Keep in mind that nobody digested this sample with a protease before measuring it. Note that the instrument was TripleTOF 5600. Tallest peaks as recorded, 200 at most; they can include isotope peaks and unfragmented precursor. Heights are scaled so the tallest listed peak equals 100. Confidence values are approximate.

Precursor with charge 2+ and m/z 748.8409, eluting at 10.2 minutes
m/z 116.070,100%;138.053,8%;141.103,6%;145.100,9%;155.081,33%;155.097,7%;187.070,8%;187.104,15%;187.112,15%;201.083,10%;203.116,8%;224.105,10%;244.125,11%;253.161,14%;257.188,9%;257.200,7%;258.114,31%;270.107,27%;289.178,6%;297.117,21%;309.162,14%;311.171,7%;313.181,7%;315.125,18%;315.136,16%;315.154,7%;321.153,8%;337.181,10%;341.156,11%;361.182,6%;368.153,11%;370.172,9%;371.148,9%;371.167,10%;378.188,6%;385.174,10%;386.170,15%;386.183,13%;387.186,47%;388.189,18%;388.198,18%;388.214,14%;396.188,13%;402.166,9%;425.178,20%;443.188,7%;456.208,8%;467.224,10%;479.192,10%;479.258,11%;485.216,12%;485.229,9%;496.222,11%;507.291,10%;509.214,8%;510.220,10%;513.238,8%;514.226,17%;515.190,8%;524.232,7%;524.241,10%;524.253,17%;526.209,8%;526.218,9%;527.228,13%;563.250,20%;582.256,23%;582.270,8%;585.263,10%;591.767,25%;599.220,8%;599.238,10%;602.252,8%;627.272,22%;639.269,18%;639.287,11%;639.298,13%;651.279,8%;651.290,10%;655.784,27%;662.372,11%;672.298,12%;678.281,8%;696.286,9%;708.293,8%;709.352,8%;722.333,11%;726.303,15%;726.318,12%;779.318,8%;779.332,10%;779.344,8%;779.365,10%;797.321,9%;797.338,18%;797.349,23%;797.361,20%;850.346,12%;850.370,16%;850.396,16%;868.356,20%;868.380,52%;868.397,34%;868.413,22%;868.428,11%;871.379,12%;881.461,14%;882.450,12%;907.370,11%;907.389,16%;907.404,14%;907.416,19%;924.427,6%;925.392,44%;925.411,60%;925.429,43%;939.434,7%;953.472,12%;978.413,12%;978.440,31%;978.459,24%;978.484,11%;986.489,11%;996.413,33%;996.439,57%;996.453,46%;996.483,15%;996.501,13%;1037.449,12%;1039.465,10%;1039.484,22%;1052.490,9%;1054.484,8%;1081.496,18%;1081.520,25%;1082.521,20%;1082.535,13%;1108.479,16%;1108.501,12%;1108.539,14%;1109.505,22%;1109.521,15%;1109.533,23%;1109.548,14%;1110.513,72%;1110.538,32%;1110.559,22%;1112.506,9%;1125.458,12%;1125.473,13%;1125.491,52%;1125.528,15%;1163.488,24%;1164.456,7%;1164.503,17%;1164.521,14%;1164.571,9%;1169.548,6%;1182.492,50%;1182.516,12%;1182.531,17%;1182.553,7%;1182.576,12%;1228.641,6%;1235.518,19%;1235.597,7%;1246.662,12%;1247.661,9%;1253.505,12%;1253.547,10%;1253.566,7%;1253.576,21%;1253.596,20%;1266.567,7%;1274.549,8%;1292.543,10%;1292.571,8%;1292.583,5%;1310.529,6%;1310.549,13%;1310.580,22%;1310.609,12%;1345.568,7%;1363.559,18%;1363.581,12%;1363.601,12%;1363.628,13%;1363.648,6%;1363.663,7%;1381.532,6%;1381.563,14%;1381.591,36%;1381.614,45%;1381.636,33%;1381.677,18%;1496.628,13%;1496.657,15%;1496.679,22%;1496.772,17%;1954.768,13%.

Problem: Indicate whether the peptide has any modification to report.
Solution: No modification to report.

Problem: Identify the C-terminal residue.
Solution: The residue is proline (P).

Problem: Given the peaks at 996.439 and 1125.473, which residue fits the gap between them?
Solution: They sit 129.034 apart, and that matches glutamate (E) (residue mass 129.043).

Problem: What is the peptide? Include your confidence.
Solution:
1. GPPGSQDSAAGAEGAGAP - highly likely, 90%

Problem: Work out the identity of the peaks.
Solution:
116.070 → y1
155.081 → b2
187.104 → y2
244.125 → y3
370.172 → int PGSQ
396.188 → b5
467.224 → int PPGSQ
524.253 → b6
639.269 → b7
708.293 → b8-18
726.303 → b8
779.332 → b9-18
797.338 → b9
850.370 → b10-18
868.380 → b10
907.389 → b11-18
925.392 → b11
978.440 → b12-18
996.439 → b12
1125.473 → b13
1182.492 → b14
1235.518 → b15-18
1253.547 → b15
1292.543 → b16-18
1310.549 → b16
1363.601 → b17-18
1381.591 → b17
1496.657 → precursor

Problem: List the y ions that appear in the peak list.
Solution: y1, y2 and y3.

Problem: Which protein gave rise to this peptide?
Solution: Ubiquilin-1 (UBQLN1, Q9UMX0), residues 9 to 26.

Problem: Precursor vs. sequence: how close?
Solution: The deviation from the calculated m/z of 748.8342 is +8.9 ppm.